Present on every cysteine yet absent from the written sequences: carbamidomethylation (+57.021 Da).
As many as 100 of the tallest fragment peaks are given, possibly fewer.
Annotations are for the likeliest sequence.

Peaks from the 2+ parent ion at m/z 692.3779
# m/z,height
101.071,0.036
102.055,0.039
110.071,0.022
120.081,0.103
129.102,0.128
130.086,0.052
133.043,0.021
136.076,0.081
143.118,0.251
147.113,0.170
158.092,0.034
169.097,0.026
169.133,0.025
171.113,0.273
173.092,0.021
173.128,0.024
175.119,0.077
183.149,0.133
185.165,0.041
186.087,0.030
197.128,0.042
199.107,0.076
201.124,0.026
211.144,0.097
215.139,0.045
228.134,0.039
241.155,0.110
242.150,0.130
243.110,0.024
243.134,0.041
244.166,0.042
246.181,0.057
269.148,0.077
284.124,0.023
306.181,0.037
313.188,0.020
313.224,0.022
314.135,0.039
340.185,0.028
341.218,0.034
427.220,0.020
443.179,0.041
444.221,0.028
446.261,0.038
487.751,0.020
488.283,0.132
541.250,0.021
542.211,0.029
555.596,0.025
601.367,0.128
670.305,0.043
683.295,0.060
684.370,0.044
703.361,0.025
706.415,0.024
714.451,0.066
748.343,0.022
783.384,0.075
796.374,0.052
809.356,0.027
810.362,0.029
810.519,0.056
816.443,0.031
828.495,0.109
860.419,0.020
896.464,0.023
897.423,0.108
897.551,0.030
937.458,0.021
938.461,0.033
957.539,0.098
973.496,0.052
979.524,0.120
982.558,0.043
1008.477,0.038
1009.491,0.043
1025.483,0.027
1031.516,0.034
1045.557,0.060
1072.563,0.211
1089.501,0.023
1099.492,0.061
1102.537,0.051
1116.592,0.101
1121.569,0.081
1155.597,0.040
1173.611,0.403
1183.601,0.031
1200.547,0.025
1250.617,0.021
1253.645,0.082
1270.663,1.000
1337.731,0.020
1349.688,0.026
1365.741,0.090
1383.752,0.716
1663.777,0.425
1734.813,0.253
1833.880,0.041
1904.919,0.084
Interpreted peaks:
101.07 → imm Q
102.06 → imm E
129.10 → y1-H2O
130.09 → y1-NH3
147.11 → y1
183.15 → a2
211.14 → b2
246.18 → y2
314.14 → internal PTD
341.22 → internal NLL
427.22 → b4
443.18 → internal PTDE
488.28 → y4
601.37 → y5
670.31 → b6
714.45 → y6
783.38 → b7
828.50 → y7
896.46 → b8
957.54 → y8
1072.56 → y9
1155.60 → y10-H2O
1173.61 → y10
1253.65 → y11-NH3
1270.66 → y11
1383.75 → precursor
Match: LPTDENLLNQVK
Probability: 99%
PTMs: none
Mass error: +0.5 ppm
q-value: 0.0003
From protein: Eukaryotic translation initiation factor 5A (LOC107788880, A0A1S3ZPB2)
Order not fixed by the main ion series: N9-Q10

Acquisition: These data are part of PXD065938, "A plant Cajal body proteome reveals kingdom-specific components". Source organism: Nicotiana benthamiana. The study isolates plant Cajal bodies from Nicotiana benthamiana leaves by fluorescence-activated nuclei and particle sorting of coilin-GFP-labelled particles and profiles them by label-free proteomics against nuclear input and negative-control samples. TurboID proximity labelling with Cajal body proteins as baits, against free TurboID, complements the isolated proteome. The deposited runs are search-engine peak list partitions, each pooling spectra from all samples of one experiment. Recorded for this sample: material: leaf nuclear fractions and isolated Cajal bodies; extract: fluorescence-activated sorted nuclei and particles, crosslink reversed; method: label-free, Orbitrap Exploris 480, top20 HCD; pooled peak list. Digestion protease: trypsin. Fragment m/z values are singly charged equivalents where a charge could be assigned, and as recorded otherwise.